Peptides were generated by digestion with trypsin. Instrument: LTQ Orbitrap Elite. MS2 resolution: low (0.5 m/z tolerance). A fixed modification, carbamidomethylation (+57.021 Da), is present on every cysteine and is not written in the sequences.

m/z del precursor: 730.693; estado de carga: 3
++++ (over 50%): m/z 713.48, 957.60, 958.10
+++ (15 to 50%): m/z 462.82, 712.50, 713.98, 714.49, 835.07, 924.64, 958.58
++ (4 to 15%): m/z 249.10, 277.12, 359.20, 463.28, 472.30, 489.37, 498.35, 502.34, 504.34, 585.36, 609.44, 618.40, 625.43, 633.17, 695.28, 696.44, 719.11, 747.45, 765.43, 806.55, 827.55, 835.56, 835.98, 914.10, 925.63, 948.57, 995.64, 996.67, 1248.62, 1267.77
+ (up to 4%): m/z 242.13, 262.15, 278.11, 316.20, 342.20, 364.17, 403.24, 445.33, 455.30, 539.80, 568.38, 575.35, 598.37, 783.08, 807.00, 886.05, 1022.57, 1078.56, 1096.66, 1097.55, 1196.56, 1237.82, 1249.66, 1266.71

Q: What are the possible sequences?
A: FESGTGWPSFVAPFAPDHLK - confident

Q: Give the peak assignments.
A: 277.12 is b(2)+, 364.17 is b(3)+, 403.24 is b(4)-H2O+, 462.82 is y(8)++, 498.35 is y(9)++, 504.34 is b(5)-H2O+, 598.37 is b(11)++, 609.44 is y(5)+, 713.48 is y(13)++, 765.43 is b(7)+, 806.55 is y(14)++, 827.55 is y(7)+, 835.07 is y(15)++, 914.10 is y(17)++, 924.64 is y(8)+, 925.63 is y(8)+ iso1, 948.57 is y(18)-H2O++, 957.60 is y(18)++, 995.64 is y(9)+, 996.67 is y(9)+ iso1, 1078.56 is b(10)-H2O+, 1096.66 is b(10)+, 1097.55 is b(10)+ iso1, 1248.62 is b(12)-H2O+, 1249.66 is b(12)-H2O+ iso1, 1266.71 is b(12)+

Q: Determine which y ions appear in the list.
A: y5, y7, y8, y9, y13, y14, y15, y17 and y18.

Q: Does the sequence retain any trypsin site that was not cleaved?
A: There are none.